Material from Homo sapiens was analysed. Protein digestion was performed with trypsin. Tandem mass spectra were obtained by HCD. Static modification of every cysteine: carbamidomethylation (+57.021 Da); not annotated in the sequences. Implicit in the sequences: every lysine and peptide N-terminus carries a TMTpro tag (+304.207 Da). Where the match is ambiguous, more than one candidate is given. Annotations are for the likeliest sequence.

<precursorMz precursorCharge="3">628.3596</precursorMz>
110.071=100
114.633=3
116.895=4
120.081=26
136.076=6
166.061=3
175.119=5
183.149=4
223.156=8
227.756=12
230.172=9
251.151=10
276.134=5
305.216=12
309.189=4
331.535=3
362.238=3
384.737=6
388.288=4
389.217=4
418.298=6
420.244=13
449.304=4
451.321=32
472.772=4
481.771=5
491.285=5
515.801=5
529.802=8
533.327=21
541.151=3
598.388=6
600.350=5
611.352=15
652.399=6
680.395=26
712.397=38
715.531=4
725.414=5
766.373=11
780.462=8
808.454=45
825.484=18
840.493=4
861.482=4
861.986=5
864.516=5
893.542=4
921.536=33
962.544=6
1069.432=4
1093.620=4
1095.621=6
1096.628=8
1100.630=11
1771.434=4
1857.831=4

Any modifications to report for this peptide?
No reportable modification.

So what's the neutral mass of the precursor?
Computed: 1882.057 Da. Method: (m/z − 1.00728) × 3.

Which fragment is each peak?
451.32 -> y1; 611.35 -> y2; 712.40 -> y3; 825.48 -> y4; 962.54 -> y5; 481.77 -> y5^2; 420.24 -> b1; 533.33 -> b2; 680.40 -> b3; 808.45 -> b4; 921.54 -> b5; 529.80 -> b6^2; 472.77 -> y5-H2O^2; 652.40 -> a3; 780.46 -> a4; 893.54 -> a5; 223.16 -> internal LH-CO; 251.15 -> internal LH; 276.13 -> internal FQ; 389.22 -> internal IFQ; 110.07 -> imm. H; 120.08 -> imm. F; 305.22 -> intact tag

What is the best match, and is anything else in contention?
DIFQLHLTCK (high)

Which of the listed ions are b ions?
b1, b2, b3, b4, b5 and b6.